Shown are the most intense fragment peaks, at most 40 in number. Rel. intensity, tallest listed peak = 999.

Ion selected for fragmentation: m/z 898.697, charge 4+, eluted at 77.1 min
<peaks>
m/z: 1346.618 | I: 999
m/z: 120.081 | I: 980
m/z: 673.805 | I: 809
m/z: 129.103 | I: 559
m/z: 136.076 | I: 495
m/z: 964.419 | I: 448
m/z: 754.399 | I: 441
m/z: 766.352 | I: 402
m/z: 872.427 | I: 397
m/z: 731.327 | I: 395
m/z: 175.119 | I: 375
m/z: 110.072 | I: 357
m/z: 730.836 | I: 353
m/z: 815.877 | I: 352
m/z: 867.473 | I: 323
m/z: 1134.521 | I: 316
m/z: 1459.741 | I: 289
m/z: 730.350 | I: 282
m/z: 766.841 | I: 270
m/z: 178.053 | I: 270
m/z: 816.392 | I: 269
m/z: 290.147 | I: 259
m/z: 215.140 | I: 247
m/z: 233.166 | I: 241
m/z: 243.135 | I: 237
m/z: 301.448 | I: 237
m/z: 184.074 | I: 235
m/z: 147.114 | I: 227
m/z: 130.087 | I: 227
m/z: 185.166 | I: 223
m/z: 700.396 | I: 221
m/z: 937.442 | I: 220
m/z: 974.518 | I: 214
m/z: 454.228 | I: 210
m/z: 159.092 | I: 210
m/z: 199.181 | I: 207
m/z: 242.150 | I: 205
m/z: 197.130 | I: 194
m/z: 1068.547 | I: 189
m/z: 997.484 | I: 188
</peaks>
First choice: DPVLTDILNSYDIFLEIVANPDGLAYTHSDDR
Confidence: 0.90
Modifications: none | Share of listed intensity explained: 64% | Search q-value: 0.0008 | Protein: Carboxypeptidase A1 (cpa1, Q4VBJ2) | Protein positions: 202-233 | Species: Danio rerio | Precursor neutral mass: 3590.759 Da
Explained peaks: imm H at 110.072, imm F at 120.081, imm Y at 136.076, y1 at 175.119, int PV at 197.130, int LT at 215.140, int GLA at 242.150, int LE at 243.135, y2 at 290.147, y12 2+ at 673.805, y13 2+ at 730.836, b7 at 754.399, y14 2+ at 766.352, y15 2+ at 815.877, b8 at 867.473, y16 2+ at 872.427, y8 at 964.419, b10 at 1068.547, y10 at 1134.521, y12 at 1346.618, b13 at 1459.741

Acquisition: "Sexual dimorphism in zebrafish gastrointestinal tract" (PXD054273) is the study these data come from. The sample derives from Danio rerio. Sample conditions: material: gastrointestinal tract. Enzyme used for proteolysis: trypsin. Fragmentation by HCD; spectra measured on Q Exactive HF.